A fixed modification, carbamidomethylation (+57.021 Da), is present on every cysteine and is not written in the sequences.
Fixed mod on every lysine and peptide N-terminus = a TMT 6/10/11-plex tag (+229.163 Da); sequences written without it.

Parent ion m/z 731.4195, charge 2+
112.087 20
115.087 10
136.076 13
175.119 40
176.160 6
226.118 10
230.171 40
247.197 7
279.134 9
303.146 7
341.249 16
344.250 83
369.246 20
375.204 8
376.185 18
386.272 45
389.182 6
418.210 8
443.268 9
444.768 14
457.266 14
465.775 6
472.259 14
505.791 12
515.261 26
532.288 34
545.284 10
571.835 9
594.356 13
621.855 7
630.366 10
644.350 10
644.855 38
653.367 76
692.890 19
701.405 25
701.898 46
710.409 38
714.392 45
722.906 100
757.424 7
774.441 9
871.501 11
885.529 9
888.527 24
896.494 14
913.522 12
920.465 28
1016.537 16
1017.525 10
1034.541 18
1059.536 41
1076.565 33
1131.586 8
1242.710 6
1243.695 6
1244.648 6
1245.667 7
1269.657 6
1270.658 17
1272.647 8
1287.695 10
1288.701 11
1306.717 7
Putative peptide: RPQYRPPYR (90%)
PTMs: only the fixed ones
Bond coverage: 4 of 8
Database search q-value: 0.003
Ions assigned: 112.087 imm R-NH3; 136.076 imm Y; 175.119 y1; 230.171 whole tag; 386.272 b1; 389.182 internal-PQY; 418.210 y3-NH3; 457.266 b5-NH3++; 465.775 b5++; 505.791 b6-NH3++; 515.261 y4-NH3; 532.288 y4; 545.284 internal-PQYR; 594.356 b3-NH3; 644.350 b8++; 722.906 precursor-NH3++; 757.424 b4-NH3; 774.441 b4; 913.522 b5-NH3; 1059.536 y8-NH3; 1076.565 y8; 1287.695 b8; 1288.701 b8 isotope

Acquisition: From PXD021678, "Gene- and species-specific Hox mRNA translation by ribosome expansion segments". The sample analysed here came from Mus musculus. Proteolytic enzyme: trypsin. Instrument: LTQ Orbitrap Elite (fragmentation by HCD).